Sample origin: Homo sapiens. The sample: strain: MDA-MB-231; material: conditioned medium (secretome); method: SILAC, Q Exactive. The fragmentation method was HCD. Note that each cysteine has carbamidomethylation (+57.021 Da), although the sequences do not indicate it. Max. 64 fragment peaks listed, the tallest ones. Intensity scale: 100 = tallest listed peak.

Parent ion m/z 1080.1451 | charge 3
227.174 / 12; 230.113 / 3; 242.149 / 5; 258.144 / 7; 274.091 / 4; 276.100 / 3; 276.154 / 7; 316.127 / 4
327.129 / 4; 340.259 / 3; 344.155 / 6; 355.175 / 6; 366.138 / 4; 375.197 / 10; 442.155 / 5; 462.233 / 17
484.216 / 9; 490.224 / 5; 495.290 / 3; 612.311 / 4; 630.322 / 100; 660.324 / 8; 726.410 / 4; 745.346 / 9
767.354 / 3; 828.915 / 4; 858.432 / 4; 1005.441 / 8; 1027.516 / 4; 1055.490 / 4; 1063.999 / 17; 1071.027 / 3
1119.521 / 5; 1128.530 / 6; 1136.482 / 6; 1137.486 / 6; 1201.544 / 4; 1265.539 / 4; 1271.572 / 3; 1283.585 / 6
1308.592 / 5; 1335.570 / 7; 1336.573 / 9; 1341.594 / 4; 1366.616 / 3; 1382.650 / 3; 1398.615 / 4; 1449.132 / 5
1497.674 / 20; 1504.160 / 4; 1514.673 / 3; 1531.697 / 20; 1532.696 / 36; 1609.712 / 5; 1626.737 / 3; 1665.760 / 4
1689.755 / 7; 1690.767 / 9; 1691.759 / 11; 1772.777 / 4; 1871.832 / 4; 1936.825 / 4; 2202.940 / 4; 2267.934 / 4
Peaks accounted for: y2 (276.154); y3 (462.233); y5 (630.322); y6 (745.346); y7 (858.432); y13++ (828.915); y17++ (1063.999); y19++ (1201.544); b3 (344.155); y2-H2O (258.144); y5-H2O (612.311); y17-NH3++ (1055.490); y18-NH3++ (1119.521); b3-NH3 (327.129); int PAW (355.175); int PAWE (484.216)
First choice: SQQTNDYM(+15.99)QPEEDWDRDLLLDPAWEK (0.90)
Modified residues: oxidation on M8
Chemical formula: C140H204N36O51S
Calculated monoisotopic mass: 3237.4197 Da
Precursor error: -1.9 ppm
Cleavages seen: 9 of 25
From protein: Alpha-actinin-1 (ACTN1, P12814)
Protein positions: 6-31
Organism: Homo sapiens
Neutral mass: 3237.413 Da
Order taken from the database: S1-Q3, T4-Y7, M8-Q9, P10-D13, W14-L19, P22-A23, E25-K26
Further peaks fit a co-eluting peptide: ILLQGTPVAQMTEDAVDAER (2+), giving b2 (227.174); b3 (340.259); y3 (375.197); y4 (490.224); y6 (660.324); y9 (1005.441); y10 (1136.482); y12 (1335.570); y14 (1531.697)